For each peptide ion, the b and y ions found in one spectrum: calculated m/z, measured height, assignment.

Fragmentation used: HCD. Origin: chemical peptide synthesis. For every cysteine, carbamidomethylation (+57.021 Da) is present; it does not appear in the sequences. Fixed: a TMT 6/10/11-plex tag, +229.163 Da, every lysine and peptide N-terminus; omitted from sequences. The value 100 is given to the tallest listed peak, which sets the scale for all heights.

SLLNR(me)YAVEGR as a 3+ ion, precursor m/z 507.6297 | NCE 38
175.119 ... 26 = y1 | 232.140 ... 100 = y2 | 317.202 ... 12 = b1 | 361.183 ... 14 = y3 | 414.269 ... 19 = b5++ |
430.286 ... 30 = b2 | 432.738 ... 4 = y7++ | 460.251 ... 24 = y4 | 489.759 ... 3 = y8++ | 495.800 ... 7 = b6++ |
531.289 ... 53 = y5 | 543.370 ... 32 = b3 | 546.301 ... 4 = y9++ | 580.853 ... 23 = b8++ | 602.844 ... 7 = y10++ |
645.374 ... 68 = b9++ | 657.413 ... 17 = b4 | 673.885 ... 29 = b10++ | 694.352 ... 44 = y6

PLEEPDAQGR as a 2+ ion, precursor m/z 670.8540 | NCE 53
175.119 ... 61 = y1 | 232.140 ... 22 = y2 | 327.223 ... 7 = b1 | 360.199 ... 9 = y3 | 431.236 ... 100 = y4 |
440.307 ... 37 = b2 | 451.204 ... 2 = y8++ | 546.263 ... 3 = y5 | 569.350 ... 43 = b3 | 643.316 ... 16 = y6 |
698.392 ... 20 = b4 | 772.358 ... 2 = y7 | 910.472 ... 7 = b6

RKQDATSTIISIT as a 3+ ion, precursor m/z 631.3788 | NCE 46
120.066 ... 18 = y1 | 233.150 ... 6 = y2 | 372.268 ... 3 = b2++ | 386.271 ... 6 = b1 | 436.298 ... 5 = b3++ |
493.811 ... 100 = b4++ | 529.330 ... 11 = b5++ | 579.853 ... 17 = b6++ | 623.369 ... 46 = b7++ | 673.893 ... 69 = b8++ |
730.435 ... 19 = b9++ | 786.977 ... 3 = b10++ | 830.493 ... 5 = b11++ | 986.615 ... 5 = b4 | 1346.779 ... 2 = b8 |
1459.863 ... 2 = b9

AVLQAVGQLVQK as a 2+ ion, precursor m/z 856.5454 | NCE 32
301.207 ... 62 = b1 | 376.276 ... 63 = y1 | 400.276 ... 100 = b2 | 504.334 ... 76 = y2 | 513.360 ... 81 = b3 |
600.369 ... 2 = y9++ | 603.403 ... 46 = y3 | 641.418 ... 78 = b4 | 656.911 ... 1 = y10++ | 706.445 ... 1 = y11++ |
712.456 ... 79 = b5 | 716.487 ... 30 = y4 | 811.524 ... 79 = b6 | 844.545 ... 13 = y5 | 868.545 ... 15 = b7 |
901.567 ... 88 = y6 | 996.604 ... 23 = b8 | 1000.635 ... 35 = y7 | 1071.672 ... 37 = y8 | 1109.688 ... 19 = b9 |
1199.731 ... 27 = y9 | 1208.756 ... 19 = b10 | 1312.815 ... 27 = y10 | 1336.815 ... 9 = b11 | 1411.883 ... 12 = y11

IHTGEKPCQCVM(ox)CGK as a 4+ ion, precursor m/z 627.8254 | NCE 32
240.660 ... 1 = b2++ | 291.184 ... 2 = b3++ | 297.168 ... 6 = y3++ | 319.695 ... 3 = b4++ | 343.254 ... 5 = b1 |
370.685 ... 19 = y4++ | 375.566 ... 7 = b6+++ | 376.276 ... 12 = y1 | 384.216 ... 7 = b5++ | 407.917 ... 2 = b7+++ |
420.219 ... 5 = y5++ | 433.297 ... 50 = y2 | 461.260 ... 7 = b8+++ | 480.313 ... 10 = b2 | 500.235 ... 2 = y6++ |
503.946 ... 27 = b9+++ | 557.290 ... 51 = b10+++ | 562.845 ... 100 = b6++ | 590.313 ... 19 = b11+++ | 593.328 ... 81 = y3 |
611.371 ... 2 = b7++ | 639.325 ... 12 = b12+++ | 691.387 ... 13 = b8++ | 692.806 ... 4 = y9++ | 740.363 ... 46 = y4 |
755.416 ... 30 = b9++ | 767.425 ... 8 = b5 | 835.431 ... 30 = b10++ | 839.432 ... 11 = y5 | 884.966 ... 21 = b11++ |
958.483 ... 5 = b12++ | 999.462 ... 3 = y6

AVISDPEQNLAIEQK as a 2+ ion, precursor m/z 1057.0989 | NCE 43
301.207 ... 100 = b1 | 376.276 ... 26 = y1 | 400.276 ... 90 = b2 | 504.334 ... 25 = y2 | 513.360 ... 34 = b3 |
600.392 ... 15 = b4 | 633.377 ... 22 = y3 | 715.419 ... 80 = b5 | 746.461 ... 15 = y4 | 817.498 ... 12 = y5 |
930.582 ... 5 = y6 | 941.514 ... 6 = b7 | 1044.625 ... 3 = y7 | 1069.573 ... 3 = b8 | 1172.684 ... 1 = y8 |
1183.616 ... 5 = b9 | 1296.700 ... 2 = b10 | 1367.737 ... 2 = b11 | 1398.779 ... 5 = y10

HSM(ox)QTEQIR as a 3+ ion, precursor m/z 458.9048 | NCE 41
175.119 ... 59 = y1 | 184.118 ... 40 = b1++ | 227.634 ... 32 = b2++ | 288.203 ... 17 = y2 | 301.152 ... 9 = b3++ |
367.229 ... 100 = b1 | 416.262 ... 27 = y3 | 454.261 ... 51 = b2 | 545.304 ... 42 = y4 | 601.297 ... 10 = b3 |
646.352 ... 36 = y5 | 774.410 ... 14 = y6

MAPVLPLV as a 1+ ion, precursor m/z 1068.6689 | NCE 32
328.223 ... 26 = y3 | 361.211 ... 36 = b1 | 432.248 ... 85 = b2 | 529.301 ... 16 = b3 | 628.369 ... 80 = b4 |
637.428 ... 8 = y6 | 741.453 ... 100 = b5 | 838.506 ... 5 = b6 | 951.590 ... 9 = b7

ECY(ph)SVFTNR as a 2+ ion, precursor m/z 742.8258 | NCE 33
175.119 ... 100 = y1 | 289.162 ... 33 = y2 | 359.213 ... 62 = b1 | 390.210 ... 35 = y3 | 519.243 ... 23 = b2 |
537.278 ... 33 = y4 | 636.346 ... 10 = y5 | 723.378 ... 15 = y6 | 762.273 ... 18 = b3 | 849.305 ... 34 = b4 |
948.374 ... 74 = b5 | 966.408 ... 12 = y7 | 1095.442 ... 47 = b6 | 1126.439 ... 18 = y8 | 1196.490 ... 8 = b7 |
1310.533 ... 32 = b8